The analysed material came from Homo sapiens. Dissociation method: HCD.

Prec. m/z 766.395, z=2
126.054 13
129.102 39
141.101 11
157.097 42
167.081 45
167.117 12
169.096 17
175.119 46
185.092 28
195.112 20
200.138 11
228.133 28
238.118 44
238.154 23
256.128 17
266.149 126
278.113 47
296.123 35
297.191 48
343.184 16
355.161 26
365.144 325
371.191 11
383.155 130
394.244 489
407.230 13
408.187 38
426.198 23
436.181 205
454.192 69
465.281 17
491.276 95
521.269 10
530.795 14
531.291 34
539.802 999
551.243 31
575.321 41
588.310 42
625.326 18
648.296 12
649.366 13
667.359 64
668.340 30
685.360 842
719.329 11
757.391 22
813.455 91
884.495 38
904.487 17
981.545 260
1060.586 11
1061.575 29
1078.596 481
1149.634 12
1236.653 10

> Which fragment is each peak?
- y1+, 175.119
- y5+, 588.310
- y6+, 685.360
- y7+, 813.455
- y7++, 407.230
- y8+, 884.495
- y9+, 981.545
- y9++, 491.276
- y10+, 1078.596
- y10++, 539.802
- y11+, 1149.634
- y11++, 575.321
- y13++, 667.359
- b3+, 296.123
- b4+, 383.155
- b5+, 454.192
- b6+, 551.243
- b7+, 648.296
- b8+, 719.329
- b11++, 521.269
- y6-NH3+, 668.340
- y10-H2O+, 1060.586
- y10-NH3+, 1061.575
- y10-H2O++, 530.795
- y10-NH3++, 531.291
- b3-H2O+, 278.113
- b4-H2O+, 365.144
- b5-H2O+, 436.181
- a4+, 355.161
- a5+, 426.198
- p-H2O++, 757.391
- int. AP-CO, 141.101
- int. SP-CO, 157.097
- int. SP-H2O, 167.081
- int. PP-CO, 167.117
- int. AP, 169.096
- int. SP, 185.092
- int. PP, 195.112
- int. AK, 200.138
- int. PSA-H2O, 238.118
- int. PSA, 256.128
- int. APP, 266.149
- int. PAK, 297.191
- int. PPAK, 394.244

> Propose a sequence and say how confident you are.
(-17.03)-QSPSAPPAKPPSTQR (99%)

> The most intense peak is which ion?
m/z 539.802 is y10++: the last 10 residues (PPAKPPSTQR), charge 2+.

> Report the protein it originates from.
A-kinase anchor protein 4 (AKAP4, Q5JQC9), residues 189 to 203.

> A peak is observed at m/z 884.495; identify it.
m/z 884.495 is identified as y8+, representing the last 8 residues (AKPPSTQR), charge 1+.